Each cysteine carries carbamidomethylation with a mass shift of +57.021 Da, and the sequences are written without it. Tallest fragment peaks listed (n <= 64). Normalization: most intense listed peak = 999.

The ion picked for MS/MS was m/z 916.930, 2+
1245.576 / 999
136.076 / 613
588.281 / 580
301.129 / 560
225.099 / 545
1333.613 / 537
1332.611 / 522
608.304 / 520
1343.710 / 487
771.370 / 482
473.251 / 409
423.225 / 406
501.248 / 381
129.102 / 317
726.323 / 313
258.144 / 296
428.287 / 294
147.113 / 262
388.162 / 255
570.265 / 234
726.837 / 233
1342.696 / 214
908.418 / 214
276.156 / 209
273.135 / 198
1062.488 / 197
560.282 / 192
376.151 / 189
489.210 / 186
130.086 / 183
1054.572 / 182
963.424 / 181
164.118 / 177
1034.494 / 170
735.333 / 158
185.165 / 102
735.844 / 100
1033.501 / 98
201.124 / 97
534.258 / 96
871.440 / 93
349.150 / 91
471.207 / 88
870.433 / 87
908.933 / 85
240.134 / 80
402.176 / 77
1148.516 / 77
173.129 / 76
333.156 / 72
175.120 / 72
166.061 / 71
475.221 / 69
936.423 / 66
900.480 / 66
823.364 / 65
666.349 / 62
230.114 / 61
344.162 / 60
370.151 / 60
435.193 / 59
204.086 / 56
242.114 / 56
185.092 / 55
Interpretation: VTYHSPDYVYGQFEK (almost certain, 99%)
Chemical formula: C86H117N19O26
Calculated mass: 1831.8417 Da
Intensity explained: 78%
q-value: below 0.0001
Precursor neutral mass: 1831.845 Da
Fragment assignments: 147.11 y1+, 276.16 y2+, 423.23 y3+, 608.30 y5+, 771.37 y6+, 870.43 y7+, 1033.50 y8+, 1148.52 y9+, 1245.58 y10+, 1332.61 y11+, 735.33 y12++, 201.12 b2+, 501.25 b4+, 588.28 b5+, 963.42 b8+, 1062.49 b9+, 129.10 y1-H2O+, 130.09 y1-NH3+, 258.14 y2-H2O+, 534.26 y4-NH3+, 570.27 b5-H2O+, 173.13 a2+, 473.25 a4+, 560.28 a5+, 1034.49 a9+, 908.42 p-NH3++, 185.09 internal SP, 225.10 internal HS, 273.14 internal YH-CO, 301.13 internal YH, 333.16 internal GQF, 349.15 internal YGQ, 370.15 internal YHS-H2O, 376.15 internal PDY, 388.16 internal YHS, 402.18 internal TYH, 475.22 internal PDYV, 489.21 internal TYHS, 136.08 Imm-Y, 871.44 y7+ iso1, 1333.61 y11+ iso1

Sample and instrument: Source species: Mus musculus. The sample: strain: GAN-KP gastric cancer cells; material: extracellular vesicles from conditioned medium. The digesting enzyme was trypsin. The experiment used Q Exactive as its mass spectrometer.